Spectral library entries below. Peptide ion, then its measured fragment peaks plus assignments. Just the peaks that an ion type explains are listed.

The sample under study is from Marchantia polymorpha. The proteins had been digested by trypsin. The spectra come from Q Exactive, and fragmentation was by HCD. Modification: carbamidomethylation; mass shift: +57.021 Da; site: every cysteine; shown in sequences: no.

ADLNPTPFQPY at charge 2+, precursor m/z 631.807
```
> mass: 101.0716, i: 8, assignment: immonium Q
> mass: 120.0812, i: 8, assignment: immonium F
> mass: 136.0760, i: 7, assignment: immonium Y
> mass: 171.1136, i: 4, assignment: internal PT-CO
> mass: 181.0975, i: 7, assignment: internal PT-H2O
> mass: 182.0817, i: 7, assignment: y(1)
> mass: 187.0721, i: 4, assignment: b(2)
> mass: 199.1080, i: 5, assignment: internal PT
> mass: 200.1398, i: 2, assignment: internal LN-CO
> mass: 201.1239, i: 3, assignment: internal DL-CO
> mass: 212.1035, i: 2, assignment: internal NP
> mass: 217.1345, i: 8, assignment: internal PF-CO
> mass: 226.1191, i: 2, assignment: internal QP
> mass: 228.1350, i: 8, assignment: internal LN
> mass: 229.1190, i: 2, assignment: internal DL
> mass: 245.1287, i: 8, assignment: internal PF
> mass: 279.1344, i: 100, assignment: y(2)
> mass: 300.1538, i: 6, assignment: b(3)
> mass: 343.1612, i: 2, assignment: internal DLN
> mass: 373.1878, i: 26, assignment: internal PFQ
> mass: 389.1840, i: 4, assignment: y(3)-H2O
> mass: 407.1908, i: 2, assignment: y(3)
> mass: 414.1982, i: 7, assignment: b(4)
> mass: 443.2306, i: 2, assignment: internal PTPF
> mass: 474.2346, i: 2, assignment: internal TPFQ
> mass: 571.2859, i: 5, assignment: internal PTPFQ
> mass: 594.2855, i: 2, assignment: b(6)-H2O
> mass: 595.2762, i: 5, assignment: b(6)-NH3
> mass: 612.2999, i: 5, assignment: b(6)
> mass: 634.2901, i: 2, assignment: y(5)-NH3
> mass: 651.3113, i: 4, assignment: y(5)
> mass: 967.4471, i: 2, assignment: b(9)-NH3
> mass: 984.4842, i: 2, assignment: b(9)
```
Confidence in the match: 99%